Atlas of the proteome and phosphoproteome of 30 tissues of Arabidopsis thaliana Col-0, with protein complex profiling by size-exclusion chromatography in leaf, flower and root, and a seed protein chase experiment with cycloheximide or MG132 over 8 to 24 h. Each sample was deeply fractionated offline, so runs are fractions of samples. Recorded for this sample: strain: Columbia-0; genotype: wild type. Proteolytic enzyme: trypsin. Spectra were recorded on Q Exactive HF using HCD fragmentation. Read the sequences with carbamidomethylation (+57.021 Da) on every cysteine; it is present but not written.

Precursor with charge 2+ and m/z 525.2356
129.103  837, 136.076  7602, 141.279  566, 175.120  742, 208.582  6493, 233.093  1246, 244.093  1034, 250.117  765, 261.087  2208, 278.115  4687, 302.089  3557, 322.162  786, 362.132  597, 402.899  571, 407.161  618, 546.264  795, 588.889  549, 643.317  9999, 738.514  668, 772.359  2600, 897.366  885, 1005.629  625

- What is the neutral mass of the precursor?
  M = (m/z − 1.00728) × 2 = 1048.457 Da.

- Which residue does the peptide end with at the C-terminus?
  R (arginine).

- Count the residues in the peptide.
  It has 8 residues.

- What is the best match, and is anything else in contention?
  YNEPQQDR
Probability: 98%

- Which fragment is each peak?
  y5 643.32, immonium Y 136.08, b2 278.12, y6 772.36, b2-NH3 261.09, NE internal 244.09, y4 546.26, y5++ 322.16, a2 250.12, y1 175.12, b3 407.16

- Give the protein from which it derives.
  Aconitate hydratase 3, mitochondrial (ACO3, Q9SIB9), residues 442 to 449 (not unique: other genes encoding it, 1).

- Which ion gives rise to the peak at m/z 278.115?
  At m/z 278.115 the ion is b2, which denotes the first 2 residues (YN), charge 1+.

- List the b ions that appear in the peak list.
  b2 and b3.